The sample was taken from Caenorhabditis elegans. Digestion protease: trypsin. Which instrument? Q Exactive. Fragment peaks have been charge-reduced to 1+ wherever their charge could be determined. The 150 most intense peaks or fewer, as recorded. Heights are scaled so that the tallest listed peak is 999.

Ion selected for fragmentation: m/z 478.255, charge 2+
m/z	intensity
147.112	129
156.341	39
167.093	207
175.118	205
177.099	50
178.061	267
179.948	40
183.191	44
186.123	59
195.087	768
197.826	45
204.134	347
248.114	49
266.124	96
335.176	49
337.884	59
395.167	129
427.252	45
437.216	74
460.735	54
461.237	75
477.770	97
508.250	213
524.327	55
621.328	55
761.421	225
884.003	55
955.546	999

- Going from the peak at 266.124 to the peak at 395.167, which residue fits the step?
  Spacing 129.043 -> glutamate (E), residue mass 129.043.

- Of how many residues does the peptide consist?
  Residue count: 9.

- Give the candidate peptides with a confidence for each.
  GHAEILMGK
Estimated confidence: 0.99

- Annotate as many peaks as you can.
  y1 = 147.112; a2 = 167.093; y2-H2O = 186.123; b2 = 195.087; y2 = 204.134; b3-H2O = 248.114; b3 = 266.124; y3 = 335.176; b4 = 395.167; int. AEIL = 427.252; b5 = 508.250; y7 = 761.421